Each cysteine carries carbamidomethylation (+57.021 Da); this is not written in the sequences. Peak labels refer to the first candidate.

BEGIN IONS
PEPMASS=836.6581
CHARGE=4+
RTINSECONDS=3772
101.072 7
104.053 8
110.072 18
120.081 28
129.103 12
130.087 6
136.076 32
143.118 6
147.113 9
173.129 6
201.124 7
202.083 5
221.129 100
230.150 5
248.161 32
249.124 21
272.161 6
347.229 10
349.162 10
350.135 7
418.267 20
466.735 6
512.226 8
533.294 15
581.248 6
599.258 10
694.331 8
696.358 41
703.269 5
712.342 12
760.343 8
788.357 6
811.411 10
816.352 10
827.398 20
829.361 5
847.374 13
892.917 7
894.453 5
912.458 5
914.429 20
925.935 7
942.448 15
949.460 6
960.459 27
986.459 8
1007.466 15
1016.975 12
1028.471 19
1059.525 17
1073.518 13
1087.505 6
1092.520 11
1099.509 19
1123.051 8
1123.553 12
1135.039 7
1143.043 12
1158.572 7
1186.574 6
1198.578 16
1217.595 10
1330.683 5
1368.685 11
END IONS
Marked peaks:
147.113,y1
248.161,y2
347.229,y3
418.267,y4
533.294,y5
696.358,y6
827.398,y7
914.429,y8
1028.471,y9
1099.509,y10
1198.578,y11
1368.685,y13
925.935,y17++
1007.466,y18++
1092.520,y20++
1143.043,y21++
249.124,b2
760.343,b6
847.374,b7
960.459,b8
1059.525,b9
1217.595,b11
1330.683,b12
1016.975,b18++
1073.518,b19++
1123.051,b20++
1158.572,b21++
129.103,y1-H2O
130.087,y1-NH3
230.150,y2-H2O
201.124,y4-NH3++
829.361,b7-H2O
942.448,b8-H2O
221.129,a2
202.083,NS internal
272.161,TGL internal
349.162,PNH internal
350.135,YDA internal
512.226,PNHY internal
599.258,PNHYS internal
712.342,PNHYSI internal
104.053,imm M
110.072,imm H
120.081,imm F
136.076,imm Y
1123.553,b20++ iso1
Peptide: TFPNHYSIVTGLYEESHGIVANSMYDAVTK
Reliability: secure, 99%
Mods: none
Formula: C150H223N37O48S
Theoretical neutral mass: 3342.5867 Da
Precursor mass error: +5.0 ppm
Source protein: Bis(5'-adenosyl)-triphosphatase ENPP4 (ENPP4, Q9Y6X5)
Location: 70-99
Organism: Homo sapiens
Stretches of unproven order: T1-F2, P3-Y6, E14-H17

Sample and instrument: The specimen is from Homo sapiens. Conditions of this sample: strain: HEK293; material: cells; fraction: 06. Protease for the digest: trypsin. The fragmentation method was HCD.